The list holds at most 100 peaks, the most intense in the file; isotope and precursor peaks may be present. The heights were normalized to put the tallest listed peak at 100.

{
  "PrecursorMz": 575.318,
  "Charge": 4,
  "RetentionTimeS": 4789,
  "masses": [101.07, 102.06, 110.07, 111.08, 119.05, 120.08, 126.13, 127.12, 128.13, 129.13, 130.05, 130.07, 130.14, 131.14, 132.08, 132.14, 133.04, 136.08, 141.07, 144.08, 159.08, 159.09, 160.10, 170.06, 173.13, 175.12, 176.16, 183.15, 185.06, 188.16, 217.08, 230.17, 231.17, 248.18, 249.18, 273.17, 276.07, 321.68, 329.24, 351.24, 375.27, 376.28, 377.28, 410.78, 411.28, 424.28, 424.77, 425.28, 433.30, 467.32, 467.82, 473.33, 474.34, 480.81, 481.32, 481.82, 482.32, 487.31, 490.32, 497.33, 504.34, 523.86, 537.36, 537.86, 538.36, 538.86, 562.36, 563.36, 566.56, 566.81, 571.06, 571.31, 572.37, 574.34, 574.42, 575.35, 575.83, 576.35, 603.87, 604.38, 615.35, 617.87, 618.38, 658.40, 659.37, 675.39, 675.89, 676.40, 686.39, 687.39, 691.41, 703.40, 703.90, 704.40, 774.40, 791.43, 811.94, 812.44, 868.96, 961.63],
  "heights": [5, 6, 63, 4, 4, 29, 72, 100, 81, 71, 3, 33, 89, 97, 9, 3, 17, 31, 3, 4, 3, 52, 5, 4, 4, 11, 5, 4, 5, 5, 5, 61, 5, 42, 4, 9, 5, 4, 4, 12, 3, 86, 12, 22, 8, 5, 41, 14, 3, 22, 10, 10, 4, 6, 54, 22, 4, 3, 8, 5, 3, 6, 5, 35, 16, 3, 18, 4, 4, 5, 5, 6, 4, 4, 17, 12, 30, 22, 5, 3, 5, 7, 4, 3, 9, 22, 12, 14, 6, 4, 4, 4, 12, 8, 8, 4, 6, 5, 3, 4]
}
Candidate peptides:
#1 (tmt)-K(tmt)NFLIC(cam)DGTDNWK(tmt), very strong
Mods: a TMT 6/10/11-plex tag on the N-terminus, a TMT 6/10/11-plex tag on K1, carbamidomethylation on C6 and a TMT 6/10/11-plex tag on K13 | Chemical formula: C95[13C]12H167N22[15N]3O28S | Calculated mass: 2297.2447 Da | Matched intensity: 68% | Protein match: C4b-binding protein alpha chain (C4BPA, Q28065) | Organism: Bos taurus | Precursor neutral mass: 2297.243 Da | Residues the ladder does not order: K1-N2
Fragment ions: imm. F (120.08), tag reporter (126.13), tag reporter (127.12), tag reporter (128.13), tag reporter (129.13), tag reporter (130.14), tag reporter (131.14), tag reporter 13C (132.14), imm. C(cam) (133.04), int. GT-H2O (141.07), int. GT (159.08), imm. W (159.09), imm. W 13C (160.10), int. TD (217.08), tag ion (230.17), tag ion 13C (231.17), y2-NH3++ (273.17), int. C(cam)D (276.07), b2++ (351.24), y1 (376.28), y1 13C (377.28), b3++ (424.77), b3++ 13C (425.28), b4++ (481.32), b4++ 13C (481.82), b5++ (537.86), b5++ 13C (538.36), b5++ 13C2 (538.86), y2 (562.36), y2 13C (563.36), prec-NH3++++ (571.06), prec-NH3++++ 13C (571.31), b6++ (617.87), y3-NH3 (659.37), b7++ (675.39), b7++ 13C (675.89), b8++ (703.90), b8++ 13C (704.40), y4-NH3 (774.40), y4 (791.43), b10++ (811.94), b10++ 13C (812.44), b11++ (868.96), b4 (961.63)

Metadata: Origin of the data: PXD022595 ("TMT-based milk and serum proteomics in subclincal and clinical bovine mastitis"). The biological source of the sample is Bos taurus. Conditions of this sample: material: serum. The protease used was trypsin. Run on Q Exactive.